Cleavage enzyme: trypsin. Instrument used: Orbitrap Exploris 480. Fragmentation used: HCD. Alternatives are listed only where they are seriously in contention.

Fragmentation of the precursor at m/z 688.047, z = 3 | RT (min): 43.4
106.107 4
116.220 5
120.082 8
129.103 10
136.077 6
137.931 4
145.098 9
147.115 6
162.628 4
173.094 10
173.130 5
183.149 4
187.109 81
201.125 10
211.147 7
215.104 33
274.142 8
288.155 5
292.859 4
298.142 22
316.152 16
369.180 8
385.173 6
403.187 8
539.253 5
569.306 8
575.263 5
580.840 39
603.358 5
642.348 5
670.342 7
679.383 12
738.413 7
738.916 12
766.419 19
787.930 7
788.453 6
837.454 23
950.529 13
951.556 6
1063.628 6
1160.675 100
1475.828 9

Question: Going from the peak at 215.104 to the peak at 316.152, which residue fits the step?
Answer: Between the peaks lies a gap of 101.048, matching threonine (T), for which the residue mass is 101.048.

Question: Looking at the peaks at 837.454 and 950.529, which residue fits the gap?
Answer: The gap is 113.075, which matches leucine or isoleucine (L/I), residue mass 113.084.

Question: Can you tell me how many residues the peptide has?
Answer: It contains 20 residues.

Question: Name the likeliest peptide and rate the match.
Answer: DVTATVDSIPLIASSVMSKK
Conf.: 99%
Also possible: nothing close

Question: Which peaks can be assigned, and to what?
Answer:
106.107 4 n/a
116.220 5 n/a
120.082 8 n/a
129.103 10 y1-18
136.077 6 n/a
137.931 4 n/a
145.098 9 internal-TA-28
147.115 6 y1
162.628 4 n/a
173.094 10 internal-TA
173.130 5 internal-VT-28
183.149 4 internal-IP-28
187.109 81 a2
201.125 10 internal-VT
211.147 7 internal-IP
215.104 33 b2
274.142 8 internal-TAT
288.155 5 a3
292.859 4 n/a
298.142 22 b3-18
316.152 16 b3
369.180 8 b4-18
385.173 6 n/a
403.187 8 internal-TVDS
539.253 5 n/a
569.306 8 n/a
575.263 5 n/a
580.840 39 y11(2+)
603.358 5 n/a
642.348 5 n/a
670.342 7 n/a
679.383 12 y6
738.413 7 y14(2+)
738.916 12 y14(2+) isotope
766.419 19 y7
787.930 7 n/a
788.453 6 n/a
837.454 23 y8
950.529 13 y9
951.556 6 n/a
1063.628 6 y10
1160.675 100 y11
1475.828 9 y14

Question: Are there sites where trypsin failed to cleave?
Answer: 1 left uncut: after K19.

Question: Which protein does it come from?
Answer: Pyrimidine-nucleoside phosphorylase (SAMN02745219_02242, A0A1M6I886, Desulfofundulus thermosubterraneus), residues 169 to 188.

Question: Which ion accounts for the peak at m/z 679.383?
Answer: m/z 679.383 represents y6, namely the last 6 residues (SVMSKK), charge 1+.

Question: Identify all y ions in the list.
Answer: y1, y6, y7, y8, y9, y10, y11 and y14.